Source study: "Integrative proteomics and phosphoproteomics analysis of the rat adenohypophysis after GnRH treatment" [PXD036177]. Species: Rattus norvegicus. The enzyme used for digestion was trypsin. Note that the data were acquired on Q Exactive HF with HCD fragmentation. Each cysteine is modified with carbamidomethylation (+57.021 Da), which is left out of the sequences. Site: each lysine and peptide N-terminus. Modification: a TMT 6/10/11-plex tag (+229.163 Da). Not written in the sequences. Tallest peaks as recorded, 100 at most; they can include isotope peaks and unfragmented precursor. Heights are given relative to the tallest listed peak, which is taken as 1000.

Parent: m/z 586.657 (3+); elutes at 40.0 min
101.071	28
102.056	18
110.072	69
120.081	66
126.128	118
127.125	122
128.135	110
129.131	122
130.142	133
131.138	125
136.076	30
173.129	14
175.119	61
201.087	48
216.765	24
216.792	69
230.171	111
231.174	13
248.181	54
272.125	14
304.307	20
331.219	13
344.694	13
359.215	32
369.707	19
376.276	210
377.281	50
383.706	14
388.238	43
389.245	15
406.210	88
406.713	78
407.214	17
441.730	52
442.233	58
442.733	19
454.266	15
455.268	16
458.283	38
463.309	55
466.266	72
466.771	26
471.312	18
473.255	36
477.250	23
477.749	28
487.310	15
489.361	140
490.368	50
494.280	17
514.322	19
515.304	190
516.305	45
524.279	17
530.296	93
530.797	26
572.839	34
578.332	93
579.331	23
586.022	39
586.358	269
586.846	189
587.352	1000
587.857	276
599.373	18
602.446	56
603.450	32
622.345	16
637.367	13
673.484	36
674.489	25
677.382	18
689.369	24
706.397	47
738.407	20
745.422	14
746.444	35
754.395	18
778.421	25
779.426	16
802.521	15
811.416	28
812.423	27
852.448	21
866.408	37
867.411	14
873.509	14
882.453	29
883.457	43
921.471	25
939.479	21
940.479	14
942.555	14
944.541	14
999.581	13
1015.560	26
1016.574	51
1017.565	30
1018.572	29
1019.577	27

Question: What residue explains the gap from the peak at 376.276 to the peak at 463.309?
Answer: The spacing comes out at 87.033. That corresponds to serine (S), residue mass 87.032.

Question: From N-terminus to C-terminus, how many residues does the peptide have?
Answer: Residues: 12.

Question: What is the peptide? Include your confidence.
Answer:
1. FM[Oxidation]ITGGSLQDSK [0.99]

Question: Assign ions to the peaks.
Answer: 376.276 -> y1 +K, 463.309 -> y2 +S, 578.332 -> y3 +D, 706.397 -> y4 +Q, 524.279 -> b2 +FM[Oxidation], 637.367 -> b3 +I, 738.407 -> b4 +T, 852.448 -> b6 +GG, 939.479 -> b7 +S, 689.369 -> y4-NH3, 344.694 -> y4-H2O^2, 473.255 -> y7-H2O^2, 921.471 -> b7-H2O, 101.071 -> imm(Q), 120.081 -> imm(F), 230.171 -> intact tag, 126.128 -> tag reporter, 127.125 -> tag reporter, 128.135 -> tag reporter, 129.131 -> tag reporter, 130.142 -> tag reporter, 131.138 -> tag reporter, 231.174 -> intact tag isotope, 377.281 -> y1 isotope, 579.331 -> y3 isotope, 940.479 -> b7 isotope
Likely also present: SAPPGDGAAEALLK (3+, m/z 585.67): 388.238 -> b2, 489.361 -> y2, 602.446 -> y3, 673.484 -> y4, 754.395 -> b6, 802.521 -> y5, 811.416 -> b7, 882.453 -> b8